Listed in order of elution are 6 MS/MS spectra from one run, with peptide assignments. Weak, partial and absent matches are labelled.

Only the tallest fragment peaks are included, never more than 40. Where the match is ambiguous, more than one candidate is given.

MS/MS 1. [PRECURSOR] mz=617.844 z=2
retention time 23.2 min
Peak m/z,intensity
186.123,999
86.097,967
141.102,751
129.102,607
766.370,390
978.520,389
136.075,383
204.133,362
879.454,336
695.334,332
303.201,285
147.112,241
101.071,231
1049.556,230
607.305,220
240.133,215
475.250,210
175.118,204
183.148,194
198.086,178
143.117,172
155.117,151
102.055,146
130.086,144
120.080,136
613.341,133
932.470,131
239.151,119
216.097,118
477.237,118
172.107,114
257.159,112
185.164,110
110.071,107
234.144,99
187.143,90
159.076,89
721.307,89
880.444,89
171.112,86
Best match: (cam)-KAVIAGYGDVGK
Confidence: leaning
Alternatives: K(cam)AVIAGYGDVGK, doubtful
These differ only in where the modification sits.
Species: Phaeodactylum tricornutum
Ions assigned for the first candidate: y1 147.112; y2 204.133; y3 303.201; y5 475.250; y7 695.334; y8 766.370; y9 879.454; y10 978.520; y11 1049.556; b1 186.123; b2 257.159; y1-18 129.102; y1-17 130.086; b2-18 239.151; b2-17 240.133; int(AV-28) 143.117; int(AV) 171.112; imm L/I 86.097; imm Y 136.075

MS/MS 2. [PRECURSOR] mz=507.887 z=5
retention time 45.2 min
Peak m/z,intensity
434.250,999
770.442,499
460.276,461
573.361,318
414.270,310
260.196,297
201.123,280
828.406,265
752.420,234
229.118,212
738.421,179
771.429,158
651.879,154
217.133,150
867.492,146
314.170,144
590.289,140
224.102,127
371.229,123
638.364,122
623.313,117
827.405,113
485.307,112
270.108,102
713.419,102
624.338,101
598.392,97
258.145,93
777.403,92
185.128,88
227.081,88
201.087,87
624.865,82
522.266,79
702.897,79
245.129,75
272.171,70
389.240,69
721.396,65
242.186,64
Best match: no confident match

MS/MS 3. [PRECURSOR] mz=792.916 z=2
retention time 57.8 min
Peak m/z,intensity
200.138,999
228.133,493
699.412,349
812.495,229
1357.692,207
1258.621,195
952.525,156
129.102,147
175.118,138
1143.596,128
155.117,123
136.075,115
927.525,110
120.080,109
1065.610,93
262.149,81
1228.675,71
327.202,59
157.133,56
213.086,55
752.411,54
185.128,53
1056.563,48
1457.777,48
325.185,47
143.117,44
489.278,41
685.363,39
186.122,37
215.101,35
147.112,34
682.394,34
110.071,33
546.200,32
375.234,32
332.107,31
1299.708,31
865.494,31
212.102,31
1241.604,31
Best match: (cam)-GIVDSEDLPLNISR
Confidence: leaning
Ions assigned: y1 175.118; y2 262.149; y3 375.234; y4 489.278; y6 699.412; y7 812.495; y8 927.525; y9 1056.563; y10 1143.596; y11 1258.621; y12 1357.692; b2 228.133; b3 327.202; y11-17 1241.604; a2 200.138; int(VD) 215.101; int(PLN) 325.185; int(DSE) 332.107

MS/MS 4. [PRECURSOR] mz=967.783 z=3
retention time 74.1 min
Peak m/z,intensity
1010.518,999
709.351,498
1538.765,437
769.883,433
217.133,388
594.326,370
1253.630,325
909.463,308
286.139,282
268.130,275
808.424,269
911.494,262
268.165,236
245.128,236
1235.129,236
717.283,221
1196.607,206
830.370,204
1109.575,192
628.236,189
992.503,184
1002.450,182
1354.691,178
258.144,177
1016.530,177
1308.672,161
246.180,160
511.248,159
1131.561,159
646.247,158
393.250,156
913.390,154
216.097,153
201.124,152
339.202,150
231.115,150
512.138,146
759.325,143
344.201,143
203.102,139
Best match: unidentified

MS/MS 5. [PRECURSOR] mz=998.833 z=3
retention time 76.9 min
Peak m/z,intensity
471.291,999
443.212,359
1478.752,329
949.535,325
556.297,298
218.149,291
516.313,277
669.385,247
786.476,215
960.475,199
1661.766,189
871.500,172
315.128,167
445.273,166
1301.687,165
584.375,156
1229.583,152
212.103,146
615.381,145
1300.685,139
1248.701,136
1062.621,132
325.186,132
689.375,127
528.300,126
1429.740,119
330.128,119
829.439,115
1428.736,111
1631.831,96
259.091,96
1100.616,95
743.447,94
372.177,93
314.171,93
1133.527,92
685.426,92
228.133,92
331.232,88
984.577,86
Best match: LAEEIIYGEDMVTTGASNDIQQVANIAK picked at isotope +1
Confidence: confident
Calculated mass: 2992.4699 Da
Intensity explained: 45%
Backbone bonds with an ion: 15 of 27
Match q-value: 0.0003
Species: Phaeodactylum tricornutum
Ions assigned: y2 218.149; y3 331.232; y4 445.273; y5 516.313; y6 615.381; y7 743.447; y8 871.500; y9 984.577; y12 1300.685; y14 1428.736; b3 314.171; b4 443.212; b5 556.297; b6 669.385; b10 1133.527; a5 528.300; int(AEE) 330.128; int(EEI) 372.177; y12+i 1301.687; y14+i 1429.740

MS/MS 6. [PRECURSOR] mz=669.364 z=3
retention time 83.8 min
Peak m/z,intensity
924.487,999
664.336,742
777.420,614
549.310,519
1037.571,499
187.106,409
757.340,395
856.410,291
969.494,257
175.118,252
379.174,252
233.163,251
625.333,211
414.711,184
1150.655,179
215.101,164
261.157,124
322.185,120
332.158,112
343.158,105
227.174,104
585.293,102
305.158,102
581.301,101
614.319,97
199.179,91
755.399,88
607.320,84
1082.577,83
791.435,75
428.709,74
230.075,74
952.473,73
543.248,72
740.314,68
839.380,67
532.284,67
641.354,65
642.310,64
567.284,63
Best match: DVNKQD(cam)VLLFIDNIFR
Confidence: leaning
Ions assigned: y1 175.118; y2 322.185; y4 549.310; y5 664.336; y6 777.420; y7 924.487; y8 1037.571; y9 1150.655; b2 215.101; b5 585.293; b6 757.340; b6^2 379.174; b7 856.410; b7^2 428.709; b8 969.494; b9 1082.577; y2-17 305.158; y4-17 532.284; b5-18 567.284; b6-17 740.314; b7-17 839.380; b8-17 952.473; a2 187.106; int(LL-28) 199.179; int(LL) 227.174; int(DN) 230.075; int(LF-28) 233.163; int(LF) 261.157; int(IDN) 343.158; int(NKQD(cam)) 543.248

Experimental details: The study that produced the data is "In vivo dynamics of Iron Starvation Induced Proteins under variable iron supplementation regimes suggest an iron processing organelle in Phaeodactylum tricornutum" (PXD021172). The material is from Phaeodactylum tricornutum. Recorded for this sample: material: cells. Enzyme: trypsin. Recorded on Q Exactive Plus.